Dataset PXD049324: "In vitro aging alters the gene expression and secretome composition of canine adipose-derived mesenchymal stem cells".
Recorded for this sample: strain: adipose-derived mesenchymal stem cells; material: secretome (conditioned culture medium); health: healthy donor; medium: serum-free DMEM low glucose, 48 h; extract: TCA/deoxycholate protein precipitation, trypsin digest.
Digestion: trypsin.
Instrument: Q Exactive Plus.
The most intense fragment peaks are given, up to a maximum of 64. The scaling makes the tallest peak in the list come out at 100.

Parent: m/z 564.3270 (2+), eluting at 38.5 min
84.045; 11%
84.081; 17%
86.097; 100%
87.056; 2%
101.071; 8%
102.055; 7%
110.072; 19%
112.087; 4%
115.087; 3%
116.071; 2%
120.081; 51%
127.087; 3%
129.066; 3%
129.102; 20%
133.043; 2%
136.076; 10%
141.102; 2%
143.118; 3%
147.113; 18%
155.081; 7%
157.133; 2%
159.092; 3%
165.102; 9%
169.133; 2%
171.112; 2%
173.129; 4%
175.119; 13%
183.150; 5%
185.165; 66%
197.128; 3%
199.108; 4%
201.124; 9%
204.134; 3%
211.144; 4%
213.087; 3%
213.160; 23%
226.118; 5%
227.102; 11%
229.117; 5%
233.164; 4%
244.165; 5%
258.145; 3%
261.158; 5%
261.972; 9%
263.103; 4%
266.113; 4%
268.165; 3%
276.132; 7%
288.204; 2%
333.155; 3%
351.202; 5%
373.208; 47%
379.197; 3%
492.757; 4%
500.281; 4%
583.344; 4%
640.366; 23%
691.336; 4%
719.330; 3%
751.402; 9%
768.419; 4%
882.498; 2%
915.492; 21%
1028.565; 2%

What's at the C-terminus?
K, that is, lysine.

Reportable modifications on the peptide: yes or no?
No, none to report.

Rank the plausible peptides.
VIFQGPLPEK, 99%

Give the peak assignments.
immonium L/I (86.097), a2+ (185.165), immonium F (120.081), y3+ (373.208), b2+ (213.160), y6+ (640.366), y8+ (915.492), y1-H2O+ (129.102), y1+ (147.113), immonium K-NH3 (84.081), internal PE (227.102), immonium E-H2O (84.045), y7-NH3+ (751.402), immonium Q (101.071), immonium E (102.055), internal FQ (276.132), internal GP (155.081), internal PL-CO (183.150), internal IF (261.158), internal PE-CO (199.108), y5+ (583.344), internal PL (211.144), internal IF-CO (233.164), y7+ (768.419), y2-H2O+ (258.145), internal GP-CO (127.087), internal GPL (268.165), internal FQG (333.155)